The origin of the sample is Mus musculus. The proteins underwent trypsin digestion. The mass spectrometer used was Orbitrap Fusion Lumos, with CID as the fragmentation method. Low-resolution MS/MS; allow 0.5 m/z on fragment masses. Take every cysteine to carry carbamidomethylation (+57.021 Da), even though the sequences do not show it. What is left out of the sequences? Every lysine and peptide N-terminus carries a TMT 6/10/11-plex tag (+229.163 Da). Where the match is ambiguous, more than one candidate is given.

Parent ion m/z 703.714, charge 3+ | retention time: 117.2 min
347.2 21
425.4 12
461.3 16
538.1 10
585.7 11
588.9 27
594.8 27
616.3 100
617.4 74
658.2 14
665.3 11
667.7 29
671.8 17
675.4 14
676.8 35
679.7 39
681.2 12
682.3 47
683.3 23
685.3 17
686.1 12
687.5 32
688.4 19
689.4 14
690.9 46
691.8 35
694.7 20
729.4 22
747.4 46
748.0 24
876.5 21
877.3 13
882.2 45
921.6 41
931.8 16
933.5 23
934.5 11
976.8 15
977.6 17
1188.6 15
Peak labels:
347.2,y3
616.3,y6
729.4,y7
876.5,y8
933.5,y9
1188.6,y12
594.8,y12^2
681.2,y14^2
921.6,b6
461.3,b6^2
588.9,b9^2
690.9,b11^2
747.4,b12^2
882.2,b15^2
671.8,y14-18^2
877.3,y8 iso1
934.5,y9 iso1
ID: RTYVTAPGTGFLPGDTAR
Match confidence: firm
Modified residues: only the fixed ones | Formula: C91[13C]4H150N25[15N]O28 | Share of listed intensity explained: 48% | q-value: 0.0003 | From protein: tRNA N6-adenosine threonylcarbamoyltransferase (Osgep, Q8BWU5) | Position in protein: 30-47 | Species: Mus musculus | Observed mass: 2108.120 Da | Order not fixed by the main ion series: R1-V4, T5-A6, P7-T9, P13-D15, T16-R18